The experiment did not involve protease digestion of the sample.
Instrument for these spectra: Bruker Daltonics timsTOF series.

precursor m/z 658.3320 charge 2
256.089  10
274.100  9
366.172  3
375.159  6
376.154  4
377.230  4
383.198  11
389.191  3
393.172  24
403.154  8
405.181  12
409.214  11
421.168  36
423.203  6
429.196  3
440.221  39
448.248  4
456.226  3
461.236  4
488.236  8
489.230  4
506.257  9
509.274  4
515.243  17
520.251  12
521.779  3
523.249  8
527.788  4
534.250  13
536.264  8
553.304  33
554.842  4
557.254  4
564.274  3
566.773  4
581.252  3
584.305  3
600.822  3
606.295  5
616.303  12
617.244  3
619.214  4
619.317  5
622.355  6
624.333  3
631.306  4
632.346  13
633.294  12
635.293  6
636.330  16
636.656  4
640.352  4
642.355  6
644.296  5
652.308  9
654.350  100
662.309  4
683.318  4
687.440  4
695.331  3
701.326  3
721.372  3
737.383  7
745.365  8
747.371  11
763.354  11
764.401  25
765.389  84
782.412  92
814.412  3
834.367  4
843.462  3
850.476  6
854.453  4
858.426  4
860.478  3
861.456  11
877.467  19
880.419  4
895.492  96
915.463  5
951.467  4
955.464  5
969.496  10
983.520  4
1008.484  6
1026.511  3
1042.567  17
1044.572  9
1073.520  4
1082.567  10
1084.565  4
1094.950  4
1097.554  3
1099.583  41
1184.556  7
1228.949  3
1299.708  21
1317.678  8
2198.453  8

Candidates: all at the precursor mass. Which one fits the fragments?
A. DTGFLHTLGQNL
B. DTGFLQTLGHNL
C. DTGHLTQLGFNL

Option B.

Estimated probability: 99%
Assignments:
| m/z | ion |
|---|---|
| 256.089 | b3-18 |
| 274.100 | b3 |
| 366.172 | y3-17 |
| 383.198 | y3 |
| 393.172 | a4 |
| 403.154 | b4-18 |
| 409.214 | internal TLGH |
| 421.168 | b4 |
| 440.221 | y4 |
| 448.248 | y8^2 |
| 506.257 | a5 |
| 521.779 | y9^2 |
| 534.250 | b5 |
| 553.304 | y5 |
| 600.822 | y11^2 |
| 644.296 | b6-18 |
| 654.350 | y6 |
| 662.309 | b6 |
| 763.354 | b7 |
| 764.401 | y7-18 |
| 765.389 | y7-17 |
| 782.412 | y7 |
| 858.426 | b8-18 |
| 895.492 | y8 |
| 1042.567 | y9 |
| 1099.583 | y10 |
| 1184.556 | b11 |